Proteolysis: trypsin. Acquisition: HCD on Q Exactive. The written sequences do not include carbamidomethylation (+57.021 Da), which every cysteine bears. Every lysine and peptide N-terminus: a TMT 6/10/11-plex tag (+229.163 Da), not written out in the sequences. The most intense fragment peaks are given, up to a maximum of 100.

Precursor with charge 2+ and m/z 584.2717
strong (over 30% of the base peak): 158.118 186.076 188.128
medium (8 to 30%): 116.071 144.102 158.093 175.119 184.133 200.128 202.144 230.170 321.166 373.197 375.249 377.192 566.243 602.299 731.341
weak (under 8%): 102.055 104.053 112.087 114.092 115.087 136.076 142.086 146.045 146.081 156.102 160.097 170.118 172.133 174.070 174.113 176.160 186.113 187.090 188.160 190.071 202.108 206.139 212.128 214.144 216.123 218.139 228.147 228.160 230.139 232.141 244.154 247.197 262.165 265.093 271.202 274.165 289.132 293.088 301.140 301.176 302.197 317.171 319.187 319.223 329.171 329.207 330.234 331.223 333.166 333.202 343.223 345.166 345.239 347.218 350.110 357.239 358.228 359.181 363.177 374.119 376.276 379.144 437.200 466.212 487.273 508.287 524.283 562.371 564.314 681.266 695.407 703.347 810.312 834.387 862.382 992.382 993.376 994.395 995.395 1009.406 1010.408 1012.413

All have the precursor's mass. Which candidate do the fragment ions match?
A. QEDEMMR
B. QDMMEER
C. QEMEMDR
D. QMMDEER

Option A.

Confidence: 99%
Peak assignments: y1 175.119, y3 437.200, y4 566.243, y5 681.266, y6 810.312, b1 358.228, b2 487.273, b3 602.299, b4 731.341, b5 862.382, y1-NH3 158.093, y2-NH3 289.132, a1 330.234, a4 703.347, a5 834.387, immonium E 102.055, immonium M 104.053, immonium R-NH3 112.087, tag ion 230.170